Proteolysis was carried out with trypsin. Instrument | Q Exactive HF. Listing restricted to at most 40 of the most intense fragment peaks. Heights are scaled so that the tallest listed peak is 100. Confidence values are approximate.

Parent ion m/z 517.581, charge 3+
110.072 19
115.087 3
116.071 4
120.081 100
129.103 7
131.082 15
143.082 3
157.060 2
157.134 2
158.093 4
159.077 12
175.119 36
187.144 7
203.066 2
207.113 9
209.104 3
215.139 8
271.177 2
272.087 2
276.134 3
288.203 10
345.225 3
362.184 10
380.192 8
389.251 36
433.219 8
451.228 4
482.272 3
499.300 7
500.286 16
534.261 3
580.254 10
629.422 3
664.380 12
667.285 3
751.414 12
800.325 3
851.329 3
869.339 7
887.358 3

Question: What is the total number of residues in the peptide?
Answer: Residue count: 13.

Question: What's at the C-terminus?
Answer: Arginine (R)

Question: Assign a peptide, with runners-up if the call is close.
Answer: {"EIHAM[Oxidation]SDSFQTLR": 0.99}

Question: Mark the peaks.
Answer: 120.081 -> immonium F | 389.251 -> y3 | 175.119 -> y1 | 110.072 -> immonium H | 500.286 -> y4-NH3 | 751.414 -> y6 | 664.380 -> y5 | 362.184 -> b3-H2O | 288.203 -> y2 | 580.254 -> b5-H2O | 215.139 -> a2 | 433.219 -> b4-H2O | 380.192 -> b3 | 499.300 -> y4-H2O | 869.339 -> b8-H2O | 158.093 -> y1-NH3 | 451.228 -> b4 | 887.358 -> b8 | 209.104 -> internal-HA | 667.285 -> b6-H2O | 800.325 -> b7 | 276.134 -> internal-FQ | 271.177 -> y2-NH3 | 203.066 -> internal-SD

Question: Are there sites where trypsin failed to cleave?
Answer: No, none.

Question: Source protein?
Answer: Cell division protein ZapE (zapE, A0ACD4BBT9, Microbacterium maritypicum), residues 198 to 210; it is shared, with other genes numbering 1.

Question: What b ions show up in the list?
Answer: b3, b4, b7 and b8.

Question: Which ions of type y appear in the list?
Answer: y1, y2, y3, y5 and y6.